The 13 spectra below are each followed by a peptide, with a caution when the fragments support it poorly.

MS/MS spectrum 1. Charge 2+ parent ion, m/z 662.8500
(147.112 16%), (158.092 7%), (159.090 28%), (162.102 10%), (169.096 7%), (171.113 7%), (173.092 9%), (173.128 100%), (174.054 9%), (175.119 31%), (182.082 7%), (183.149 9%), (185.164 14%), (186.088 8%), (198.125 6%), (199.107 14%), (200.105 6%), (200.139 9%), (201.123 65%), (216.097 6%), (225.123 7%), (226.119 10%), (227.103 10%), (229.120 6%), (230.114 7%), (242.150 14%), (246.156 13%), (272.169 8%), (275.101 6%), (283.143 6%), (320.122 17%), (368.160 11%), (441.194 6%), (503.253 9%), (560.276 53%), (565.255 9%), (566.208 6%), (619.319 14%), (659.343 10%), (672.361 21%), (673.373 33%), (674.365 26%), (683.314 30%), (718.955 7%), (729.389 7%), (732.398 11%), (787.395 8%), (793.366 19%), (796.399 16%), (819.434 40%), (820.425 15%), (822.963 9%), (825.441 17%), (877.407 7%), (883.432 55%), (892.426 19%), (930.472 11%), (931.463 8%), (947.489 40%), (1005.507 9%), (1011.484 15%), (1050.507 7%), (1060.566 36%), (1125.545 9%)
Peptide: TVIQSLTM[Oxidation]YPR
Confidence: 0.99
Modified residues: oxidation on M8
Elemental formula: C58H97N15O18S
Mass error: -0.2 ppm
Source protein: Symplekin (SYMPK, Q92797)
Protein's organism: Homo sapiens
Order not shown by the fragments: T1-V2, T7-Y9
Ions assigned:
y1-NH3	158.092
a2	173.128
y1	175.119
b2	201.123
y2	272.169
y5-CH4SO	619.319
y5	683.314
y6-CH4SO	732.398
y6	796.399
y7-CH4SO	819.434
y7	883.432
y8-CH4SO	947.489
y8	1011.484

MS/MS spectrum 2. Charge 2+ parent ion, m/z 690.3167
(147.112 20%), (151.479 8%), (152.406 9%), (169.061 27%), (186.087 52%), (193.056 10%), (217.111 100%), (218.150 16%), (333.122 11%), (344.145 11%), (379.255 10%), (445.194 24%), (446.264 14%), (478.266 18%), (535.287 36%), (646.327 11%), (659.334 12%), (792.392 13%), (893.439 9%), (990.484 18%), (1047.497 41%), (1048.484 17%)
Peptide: GQM[Oxidation]GPTEQGPYAK
Confidence: 0.99
Modified residues: oxidation on M3
Elemental formula: C58H90N16O21S
Mass error: +0.1 ppm
Source protein: Chloride channel CLIC-like protein 1 (CLCC1, Q96S66)
Protein's organism: Homo sapiens
Order not shown by the fragments: G1-Q2, E7-Q8, P10-Y11
Ions assigned:
y1	147.112
b2-NH3	169.061
b2	186.087
y2	218.150
b3	333.122
y4	478.266
y5	535.287
y6-NH3	646.327
y7	792.392
y8	893.439
y9	990.484
y10	1047.497

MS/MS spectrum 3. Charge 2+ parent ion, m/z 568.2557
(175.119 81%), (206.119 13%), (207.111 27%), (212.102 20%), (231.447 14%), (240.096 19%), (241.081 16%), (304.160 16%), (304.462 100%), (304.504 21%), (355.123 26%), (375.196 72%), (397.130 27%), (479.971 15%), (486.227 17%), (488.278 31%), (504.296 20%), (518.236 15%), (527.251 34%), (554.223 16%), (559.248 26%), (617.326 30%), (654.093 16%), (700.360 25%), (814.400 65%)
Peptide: QENM[Oxidation]ELAER
Confidence: 0.99
Modified residues: oxidation on M4
Elemental formula: C44H74N14O19S
Mass error: -0.6 ppm
Source protein: Alpha-taxilin (TXLNA, P40222)
Protein's organism: Homo sapiens
Order not shown by the fragments: Q1-M4
Ions assigned:
y1	175.119
b2-H2O	240.096
b2-NH3	241.081
y2	304.160
b3-NH3	355.123
y3	375.196
y4	488.278
parent-H2O²⁺	559.248
y5	617.326
y6-CH4SO	700.360
y7-CH4SO	814.400

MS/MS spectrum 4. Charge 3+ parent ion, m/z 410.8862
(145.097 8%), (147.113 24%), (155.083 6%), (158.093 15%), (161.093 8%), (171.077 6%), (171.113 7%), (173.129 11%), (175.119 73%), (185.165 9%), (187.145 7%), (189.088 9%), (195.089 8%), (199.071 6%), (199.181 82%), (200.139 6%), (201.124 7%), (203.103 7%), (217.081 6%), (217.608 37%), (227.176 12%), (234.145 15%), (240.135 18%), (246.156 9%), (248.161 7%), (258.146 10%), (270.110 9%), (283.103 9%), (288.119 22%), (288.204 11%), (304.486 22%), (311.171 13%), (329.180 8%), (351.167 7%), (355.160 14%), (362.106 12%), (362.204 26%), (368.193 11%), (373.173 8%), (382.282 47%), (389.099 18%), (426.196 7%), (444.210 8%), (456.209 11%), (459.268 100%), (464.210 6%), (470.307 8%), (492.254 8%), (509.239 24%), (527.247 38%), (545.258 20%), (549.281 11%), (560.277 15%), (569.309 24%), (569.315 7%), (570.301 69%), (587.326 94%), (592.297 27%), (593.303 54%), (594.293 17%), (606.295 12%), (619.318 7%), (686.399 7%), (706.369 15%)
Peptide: EKDTAVQGNIR
Confidence: 0.99
Modified residues: none
Elemental formula: C50H87N17O19
Mass error: +0.3 ppm
Source protein: Peflin (PEF1, Q9UBV8)
Protein's organism: Homo sapiens
Order not shown by the fragments: E1-K2, T4-A5, G8-N9
Ions assigned:
y1-NH3	158.093
y1	175.119
b2-H2O	240.135
b2	258.146
DTA-H2O internal	270.110
DTA internal	288.119
y2	288.204
b3-H2O	355.160
b3	373.173
b4-H2O	456.209
y4	459.268
b5-H2O	527.247
b5	545.258
y5-NH3	570.301
y5	587.326
y6	686.399

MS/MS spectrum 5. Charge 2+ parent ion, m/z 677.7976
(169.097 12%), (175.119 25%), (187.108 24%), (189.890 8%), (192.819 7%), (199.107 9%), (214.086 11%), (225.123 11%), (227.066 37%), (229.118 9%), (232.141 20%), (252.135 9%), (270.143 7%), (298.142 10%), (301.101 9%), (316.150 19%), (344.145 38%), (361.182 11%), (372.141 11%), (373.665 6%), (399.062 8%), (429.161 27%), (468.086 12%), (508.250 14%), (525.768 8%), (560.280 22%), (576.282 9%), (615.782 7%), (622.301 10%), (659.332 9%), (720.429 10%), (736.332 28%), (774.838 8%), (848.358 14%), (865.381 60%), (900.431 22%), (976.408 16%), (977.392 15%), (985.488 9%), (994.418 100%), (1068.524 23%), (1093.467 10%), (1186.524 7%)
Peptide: FMVNQMENEGR
Confidence: 0.90
Modified residues: none
Elemental formula: C55H87N17O19S2
Mass error: +0.1 ppm
Source protein: A-kinase anchor protein SPHKAP (SPHKAP, Q2M3C7)
Protein's organism: Homo sapiens
Order not shown by the fragments: F1-N8
Ions assigned:
y1	175.119
y2	232.141
y3	361.182
b8-H2O	976.408
b8	994.418

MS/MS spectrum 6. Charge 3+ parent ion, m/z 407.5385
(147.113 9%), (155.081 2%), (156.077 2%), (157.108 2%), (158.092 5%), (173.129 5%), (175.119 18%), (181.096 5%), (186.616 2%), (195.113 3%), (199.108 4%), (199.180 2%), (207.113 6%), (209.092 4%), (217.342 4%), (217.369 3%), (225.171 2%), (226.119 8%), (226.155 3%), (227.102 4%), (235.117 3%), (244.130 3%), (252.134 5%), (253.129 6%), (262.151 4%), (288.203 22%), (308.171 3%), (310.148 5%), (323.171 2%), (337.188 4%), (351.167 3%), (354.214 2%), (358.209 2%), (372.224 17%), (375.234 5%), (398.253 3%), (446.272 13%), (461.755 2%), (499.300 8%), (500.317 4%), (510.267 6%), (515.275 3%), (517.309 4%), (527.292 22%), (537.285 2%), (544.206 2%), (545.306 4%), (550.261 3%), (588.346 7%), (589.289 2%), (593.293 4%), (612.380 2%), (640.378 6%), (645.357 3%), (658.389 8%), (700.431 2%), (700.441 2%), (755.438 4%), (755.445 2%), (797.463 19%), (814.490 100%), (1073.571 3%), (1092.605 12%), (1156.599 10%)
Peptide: M[Oxidation]PEM[Oxidation]SIKPQK
Confidence: 0.90
Modified residues: oxidation on M1 and oxidation on M4
Elemental formula: C51H89N13O17S2
Mass error: -0.3 ppm
Source protein: Neuroblast differentiation-associated protein AHNAK (AHNAK, Q09666)
Protein's organism: Homo sapiens
Order not shown by the fragments: P2-M4, S5-I6, P8-Q9
Ions assigned:
y1	147.113
b2-CH4SO	181.096
y3²⁺	186.616
y3-H2O	354.214
y3	372.224
y4	500.317
y9²⁺	537.285
b5-CH4SO	544.206
y6	700.431
y9	1073.571

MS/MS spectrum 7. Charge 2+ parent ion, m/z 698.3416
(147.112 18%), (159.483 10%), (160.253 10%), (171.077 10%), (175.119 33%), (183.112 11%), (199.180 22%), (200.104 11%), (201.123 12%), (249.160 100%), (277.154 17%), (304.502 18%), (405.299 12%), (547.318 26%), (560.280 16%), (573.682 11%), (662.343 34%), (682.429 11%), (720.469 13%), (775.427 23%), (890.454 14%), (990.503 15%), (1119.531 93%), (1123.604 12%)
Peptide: YLGGDDLDTSAIR
Confidence: 0.99
Modified residues: none
Elemental formula: C59H94N16O23
Mass error: +0.6 ppm
Source protein: ATP-binding cassette sub-family C member 2 (ABCC2, Q92887)
Protein's organism: Homo sapiens
Order not shown by the fragments: Y1-L2, G3-D5, T9-I12
Ions assigned:
y1	175.119
a2	249.160
b2	277.154
y5	547.318
y6	662.343
y7	775.427
y8	890.454
y11	1119.531

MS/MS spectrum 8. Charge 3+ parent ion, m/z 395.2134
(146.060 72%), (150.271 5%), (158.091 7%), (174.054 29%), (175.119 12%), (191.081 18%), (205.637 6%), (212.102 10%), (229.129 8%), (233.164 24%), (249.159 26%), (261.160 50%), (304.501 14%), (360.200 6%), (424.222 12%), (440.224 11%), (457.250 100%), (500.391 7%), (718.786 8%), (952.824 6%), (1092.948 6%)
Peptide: not identified

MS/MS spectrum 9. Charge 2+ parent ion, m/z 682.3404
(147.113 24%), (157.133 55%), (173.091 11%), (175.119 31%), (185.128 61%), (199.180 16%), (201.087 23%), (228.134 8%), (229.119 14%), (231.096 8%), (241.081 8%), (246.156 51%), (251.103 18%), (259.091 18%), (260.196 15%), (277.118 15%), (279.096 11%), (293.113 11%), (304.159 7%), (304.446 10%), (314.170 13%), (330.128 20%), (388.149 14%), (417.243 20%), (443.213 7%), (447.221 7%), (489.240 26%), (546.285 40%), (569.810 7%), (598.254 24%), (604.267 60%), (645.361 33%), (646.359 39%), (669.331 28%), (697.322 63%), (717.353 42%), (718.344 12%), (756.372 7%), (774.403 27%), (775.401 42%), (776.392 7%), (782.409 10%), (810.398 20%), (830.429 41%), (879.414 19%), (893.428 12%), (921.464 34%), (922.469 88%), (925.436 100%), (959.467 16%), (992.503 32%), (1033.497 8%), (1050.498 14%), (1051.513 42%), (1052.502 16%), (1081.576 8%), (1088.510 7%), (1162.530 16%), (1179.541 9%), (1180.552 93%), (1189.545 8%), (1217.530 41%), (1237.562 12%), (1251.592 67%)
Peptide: IAEEFEVELER
Confidence: 0.99
Modified residues: none
Elemental formula: C60H94N14O22
Mass error: -0.3 ppm
Source protein: Pyruvate carboxylase, mitochondrial (PC, P11498)
Protein's organism: Homo sapiens
Order not shown by the fragments: I1-A2
Ions assigned:
a2	157.133
y1	175.119
b2	185.128
y2	304.159
b3	314.170
AEE internal	330.128
y3	417.243
b4	443.213
y4	546.285
y5	645.361
y6	774.403
y7	921.464
y8-NH3	1033.497
y8	1050.498
y9-NH3	1162.530
y9	1179.541
b10	1189.545

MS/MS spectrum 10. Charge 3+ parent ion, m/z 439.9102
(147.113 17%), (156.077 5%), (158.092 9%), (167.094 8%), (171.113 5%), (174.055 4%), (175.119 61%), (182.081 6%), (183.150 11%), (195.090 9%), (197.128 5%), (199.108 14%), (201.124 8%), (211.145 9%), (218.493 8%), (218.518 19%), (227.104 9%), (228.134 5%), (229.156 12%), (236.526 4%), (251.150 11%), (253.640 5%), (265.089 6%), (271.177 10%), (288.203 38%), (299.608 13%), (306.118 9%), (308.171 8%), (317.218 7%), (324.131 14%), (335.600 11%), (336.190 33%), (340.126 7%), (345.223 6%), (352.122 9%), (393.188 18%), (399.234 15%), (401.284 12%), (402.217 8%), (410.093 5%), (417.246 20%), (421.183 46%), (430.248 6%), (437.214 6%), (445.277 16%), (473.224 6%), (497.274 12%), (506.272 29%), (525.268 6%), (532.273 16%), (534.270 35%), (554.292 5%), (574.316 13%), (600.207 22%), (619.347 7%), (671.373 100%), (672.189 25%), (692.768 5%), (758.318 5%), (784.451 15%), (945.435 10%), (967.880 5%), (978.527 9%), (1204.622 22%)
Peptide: LPEGHLPEGAGLK
Confidence: 0.99
Modified residues: none
Elemental formula: C59H96N16O18
Mass error: -0.1 ppm
Source protein: Protein AHNAK2 (AHNAK2, Q8IVF2)
Protein's organism: Homo sapiens
Order not shown by the fragments: G4-H5, G9-A10, G11-L12
Ions assigned:
y1	147.113
a2	183.150
b2	211.145
EGH-H2O internal	306.118
GHL internal	308.171
y3	317.218
EGH internal	324.131
y7²⁺	336.190
y12³⁺	402.217
PEGH internal	421.183
EGHL internal	437.214
y5	445.277
a5	506.272
PEGAGL internal	525.268
b5	534.270
y11²⁺	554.292
y6	574.316
y7	671.373
y8	784.451
y10	978.527
y12	1204.622

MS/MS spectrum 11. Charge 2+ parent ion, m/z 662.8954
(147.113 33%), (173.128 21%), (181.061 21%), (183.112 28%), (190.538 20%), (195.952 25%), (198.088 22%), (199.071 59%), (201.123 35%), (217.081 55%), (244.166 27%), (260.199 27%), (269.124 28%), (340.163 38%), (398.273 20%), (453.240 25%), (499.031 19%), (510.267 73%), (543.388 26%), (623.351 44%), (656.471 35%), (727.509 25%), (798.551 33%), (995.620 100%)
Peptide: TDLAKLLIFYK
Confidence: 0.90
Modified residues: none
Elemental formula: C65H105N13O16
Mass error: -3.0 ppm
Source protein: Epithelial sodium channel subunit gamma (SCNN1G, P51170)
Protein's organism: Homo sapiens
Order not shown by the fragments: T1-D2, A4-Y10
Ions assigned:
y1	147.113
b2-H2O	199.071
b2	217.081
y8	995.620

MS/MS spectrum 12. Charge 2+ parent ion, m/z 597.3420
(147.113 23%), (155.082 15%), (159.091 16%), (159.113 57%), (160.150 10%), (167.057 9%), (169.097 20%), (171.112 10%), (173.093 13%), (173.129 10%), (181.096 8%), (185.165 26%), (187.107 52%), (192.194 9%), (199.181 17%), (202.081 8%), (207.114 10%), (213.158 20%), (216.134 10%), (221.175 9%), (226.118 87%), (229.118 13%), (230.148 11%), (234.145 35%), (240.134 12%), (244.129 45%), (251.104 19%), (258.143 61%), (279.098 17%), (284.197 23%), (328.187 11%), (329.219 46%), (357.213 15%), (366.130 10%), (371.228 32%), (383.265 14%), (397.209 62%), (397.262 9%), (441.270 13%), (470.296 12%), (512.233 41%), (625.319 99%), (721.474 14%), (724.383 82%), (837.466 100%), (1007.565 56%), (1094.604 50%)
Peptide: VSGLLVLDYSK
Confidence: 0.99
Modified residues: none
Elemental formula: C55H92N12O17
Mass error: -0.7 ppm
Source protein: Carbamoyl-phosphate synthase [ammonia], mitochondrial (CPS1, P31327)
Protein's organism: Homo sapiens
Order not shown by the fragments: none
Ions assigned:
y1	147.113
a2	159.113
b2-H2O	169.097
GL internal	171.112
LV-CO internal	185.165
b2	187.107
LV internal	213.158
a3	216.134
b3-H2O	226.118
LD internal	229.118
y2	234.145
SGL-H2O internal	240.134
b3	244.129
YS internal	251.104
SGL internal	258.143
DY internal	279.098
GLL internal	284.197
VLD internal	328.187
a4	329.219
b4	357.213
DYS internal	366.130
SGLL internal	371.228
GLLV internal	383.265
y3	397.209
LVLD internal	441.270
b5	470.296
y4	512.233
y5	625.319
y6	724.383
y7	837.466
y9	1007.565
y10	1094.604

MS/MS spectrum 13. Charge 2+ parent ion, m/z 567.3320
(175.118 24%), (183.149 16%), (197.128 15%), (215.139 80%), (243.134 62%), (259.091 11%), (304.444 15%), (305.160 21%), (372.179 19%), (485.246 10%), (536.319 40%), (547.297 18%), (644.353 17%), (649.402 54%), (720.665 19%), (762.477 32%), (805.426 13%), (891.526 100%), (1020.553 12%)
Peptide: LEELITIFR
Confidence: 0.99
Modified residues: none
Elemental formula: C53H88N12O15
Mass error: +0.2 ppm
Source protein: Mitochondrial tRNA methylthiotransferase CDK5RAP1 (CDK5RAP1, Q96SZ6)
Protein's organism: Homo sapiens
Order not shown by the fragments: T6-F8
Ions assigned:
y1	175.118
a2	215.139
b2	243.134
EE internal	259.091
y2-NH3	305.160
b3	372.179
y4	536.319
y5	649.402
y6	762.477
y7	891.526
y8	1020.553

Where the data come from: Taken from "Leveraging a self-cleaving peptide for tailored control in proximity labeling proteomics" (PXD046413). Species sampled: Homo sapiens. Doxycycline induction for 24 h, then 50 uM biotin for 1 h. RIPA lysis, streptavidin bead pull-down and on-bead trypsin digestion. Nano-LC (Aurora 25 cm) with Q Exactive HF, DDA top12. enzyme=trypsin. MS/MS acquired on Q Exactive HF. Peaks come from MaxQuant's processed lists, in which most multiply charged fragments are given as 1+.